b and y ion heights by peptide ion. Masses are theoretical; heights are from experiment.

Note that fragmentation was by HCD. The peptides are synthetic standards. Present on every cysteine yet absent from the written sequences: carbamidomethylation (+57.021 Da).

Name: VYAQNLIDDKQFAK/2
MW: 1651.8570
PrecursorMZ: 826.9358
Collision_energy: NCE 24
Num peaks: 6
695.870 100 y12++
736.399 25 y6
851.426 50 y7
964.510 75 y8
1077.594 50 y9
1191.637 50 y10

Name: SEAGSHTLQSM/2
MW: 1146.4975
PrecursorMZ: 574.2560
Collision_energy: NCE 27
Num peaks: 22
150.058 42 y1
217.082 71 b2
237.090 100 y2
288.119 11 b3
335.643 1 b7++
345.140 1 b4
365.149 8 y3
392.185 3 b8++
456.215 9 b9++
466.219 3 y9++
478.233 3 y4
499.731 11 b10++
569.231 6 b6
579.281 1 y5
670.279 11 b7
716.340 3 y6
783.363 29 b8
803.372 3 y7
860.393 17 y8
911.422 74 b9
931.430 48 y9
998.454 18 b10

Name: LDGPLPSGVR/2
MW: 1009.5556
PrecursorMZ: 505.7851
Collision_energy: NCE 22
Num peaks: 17
175.119 3 y1
229.118 20 b2
258.150 1 y5++
286.140 7 b3
314.692 1 y6++
331.209 2 y3
363.219 14 y7++
383.193 6 b4
391.730 57 y8++
418.241 4 y4
449.243 6 y9++
496.277 17 b5
515.294 100 y5
628.378 6 y6
725.430 9 y7
782.452 28 y8
897.479 12 y9